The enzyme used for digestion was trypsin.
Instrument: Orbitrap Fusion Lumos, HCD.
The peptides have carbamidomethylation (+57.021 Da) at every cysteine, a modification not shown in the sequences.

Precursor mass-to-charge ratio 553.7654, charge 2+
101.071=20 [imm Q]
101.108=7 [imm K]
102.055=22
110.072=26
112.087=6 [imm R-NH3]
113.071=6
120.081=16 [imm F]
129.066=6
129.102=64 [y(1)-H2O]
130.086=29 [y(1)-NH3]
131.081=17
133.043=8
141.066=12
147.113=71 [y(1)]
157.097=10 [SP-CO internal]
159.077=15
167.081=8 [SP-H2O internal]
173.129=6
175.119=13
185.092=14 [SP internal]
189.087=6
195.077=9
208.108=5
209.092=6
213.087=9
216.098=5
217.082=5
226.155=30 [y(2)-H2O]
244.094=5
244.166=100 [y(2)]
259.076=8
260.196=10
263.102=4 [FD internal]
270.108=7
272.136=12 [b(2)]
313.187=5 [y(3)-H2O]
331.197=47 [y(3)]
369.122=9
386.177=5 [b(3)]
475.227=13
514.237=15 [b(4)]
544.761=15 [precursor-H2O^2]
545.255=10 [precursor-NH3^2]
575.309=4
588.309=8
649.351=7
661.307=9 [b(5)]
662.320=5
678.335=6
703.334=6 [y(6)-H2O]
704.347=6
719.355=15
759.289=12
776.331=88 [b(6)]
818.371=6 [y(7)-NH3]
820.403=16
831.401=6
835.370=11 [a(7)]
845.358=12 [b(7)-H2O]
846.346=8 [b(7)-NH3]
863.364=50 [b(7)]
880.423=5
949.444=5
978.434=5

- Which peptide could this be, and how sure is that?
  RDNQFDSPK (prob. 0.99)

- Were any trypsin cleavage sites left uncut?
  1, located after R1.

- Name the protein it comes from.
  Insulin receptor substrate 4 (IRS4, O14654), residues 1246 to 1254.

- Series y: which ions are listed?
  y1, y2 and y3.

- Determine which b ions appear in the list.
  b2, b3, b4, b5, b6 and b7.